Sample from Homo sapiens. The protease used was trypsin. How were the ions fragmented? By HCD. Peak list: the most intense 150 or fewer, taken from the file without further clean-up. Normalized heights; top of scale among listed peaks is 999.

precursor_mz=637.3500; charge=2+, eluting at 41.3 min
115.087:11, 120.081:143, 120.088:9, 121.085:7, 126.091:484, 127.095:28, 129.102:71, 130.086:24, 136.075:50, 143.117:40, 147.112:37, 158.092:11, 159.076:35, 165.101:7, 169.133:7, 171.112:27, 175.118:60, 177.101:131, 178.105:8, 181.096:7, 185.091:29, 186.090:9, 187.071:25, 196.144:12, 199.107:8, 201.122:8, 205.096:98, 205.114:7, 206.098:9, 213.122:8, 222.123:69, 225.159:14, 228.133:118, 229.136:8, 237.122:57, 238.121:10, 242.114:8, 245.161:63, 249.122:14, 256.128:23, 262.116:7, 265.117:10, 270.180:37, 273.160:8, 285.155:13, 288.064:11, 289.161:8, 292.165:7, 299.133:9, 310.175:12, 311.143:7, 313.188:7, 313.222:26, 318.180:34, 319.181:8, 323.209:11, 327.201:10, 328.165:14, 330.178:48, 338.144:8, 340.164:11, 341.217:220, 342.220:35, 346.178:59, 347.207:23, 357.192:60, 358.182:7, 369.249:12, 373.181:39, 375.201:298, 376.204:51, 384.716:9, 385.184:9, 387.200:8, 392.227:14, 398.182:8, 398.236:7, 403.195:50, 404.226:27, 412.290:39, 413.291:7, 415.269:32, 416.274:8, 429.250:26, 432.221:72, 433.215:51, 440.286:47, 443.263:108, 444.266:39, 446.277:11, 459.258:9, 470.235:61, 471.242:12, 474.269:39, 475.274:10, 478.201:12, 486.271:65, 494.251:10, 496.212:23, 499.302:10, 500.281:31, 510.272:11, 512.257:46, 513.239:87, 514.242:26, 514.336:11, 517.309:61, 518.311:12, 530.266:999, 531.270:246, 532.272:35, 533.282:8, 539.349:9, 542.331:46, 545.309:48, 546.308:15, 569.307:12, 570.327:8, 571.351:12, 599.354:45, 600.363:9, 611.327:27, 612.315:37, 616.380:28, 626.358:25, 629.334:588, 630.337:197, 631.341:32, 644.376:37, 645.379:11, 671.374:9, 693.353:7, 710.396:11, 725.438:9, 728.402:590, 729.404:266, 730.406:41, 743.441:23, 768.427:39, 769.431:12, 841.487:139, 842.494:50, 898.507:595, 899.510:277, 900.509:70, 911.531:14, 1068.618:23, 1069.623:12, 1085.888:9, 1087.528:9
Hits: {"(+43.01)-GFKGLVVPSGGGR": "85%", "GFK(+43.01)GLVVPSGGGR": "10%"}
Formula: C56H92N18O16
Mass error: -6.6 ppm
Intensity explained: 56%
Bond coverage: 9 of 12
Neutral mass: 1272.685 Da
Order not fixed by the main ion series: G1-K3
Assignments for the leading candidate:
- imm. F, 120.08
- imm. F isotope, 121.09
- internal GL-CO, 143.12
- y(1)-NH3, 158.09
- internal GL, 171.11
- y(1), 175.12
- internal PS, 185.09
- internal PSG, 242.11
- internal GLV, 270.18
- y(3), 289.16
- internal PSGG, 299.13
- y(4), 346.18
- b(3)-H2O, 358.18
- internal GLVV, 369.25
- b(4), 433.22
- internal FKGL, 446.28
- y(6)-H2O, 512.26
- y(6)-NH3, 513.24
- y(6)-NH3 isotope, 514.24
- y(6), 530.27
- y(6) isotope, 531.27
- y(6) 2nd isotope, 532.27
- y(7)-H2O, 611.33
- y(7), 629.33
- y(7) isotope, 630.34
- y(7) 2nd isotope, 631.34
- y(8)-H2O, 710.40
- y(8), 728.40
- y(8) isotope, 729.40
- y(8) 2nd isotope, 730.41
- b(8), 841.49
- b(8) isotope, 842.49
- y(10), 898.51
- y(10) isotope, 899.51
- y(10) 2nd isotope, 900.51